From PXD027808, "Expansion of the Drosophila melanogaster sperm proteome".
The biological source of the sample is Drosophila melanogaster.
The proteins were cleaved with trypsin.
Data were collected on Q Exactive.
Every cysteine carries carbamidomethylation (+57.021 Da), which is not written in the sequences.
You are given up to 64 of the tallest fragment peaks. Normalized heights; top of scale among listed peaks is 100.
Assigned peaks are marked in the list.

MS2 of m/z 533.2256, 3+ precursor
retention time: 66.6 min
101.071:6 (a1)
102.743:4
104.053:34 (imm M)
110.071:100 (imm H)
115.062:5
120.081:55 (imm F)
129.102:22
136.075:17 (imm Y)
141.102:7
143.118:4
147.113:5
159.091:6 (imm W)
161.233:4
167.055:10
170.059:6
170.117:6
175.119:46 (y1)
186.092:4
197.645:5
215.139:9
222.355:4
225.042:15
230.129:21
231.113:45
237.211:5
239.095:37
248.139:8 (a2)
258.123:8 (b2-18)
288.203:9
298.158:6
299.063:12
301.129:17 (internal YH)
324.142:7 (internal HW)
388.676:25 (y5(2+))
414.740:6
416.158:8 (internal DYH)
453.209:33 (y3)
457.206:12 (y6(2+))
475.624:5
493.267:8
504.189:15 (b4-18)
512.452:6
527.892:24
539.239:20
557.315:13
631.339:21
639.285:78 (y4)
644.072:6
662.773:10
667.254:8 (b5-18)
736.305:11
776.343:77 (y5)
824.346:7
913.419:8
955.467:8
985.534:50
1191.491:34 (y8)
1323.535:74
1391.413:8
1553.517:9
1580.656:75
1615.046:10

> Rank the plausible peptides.
* QFMDYHHWYDR (prob. 0.99)

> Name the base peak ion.
m/z 110.071 is labelled imm H, which refers to the immonium ion of histidine.

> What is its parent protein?
Male fertility factor kl5 (kl-5, Q5LJN5), residues 2637 to 2647.

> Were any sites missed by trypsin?
No missed sites.

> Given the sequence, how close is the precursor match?
theoretical_mz=533.2262; error=-1.2 ppm.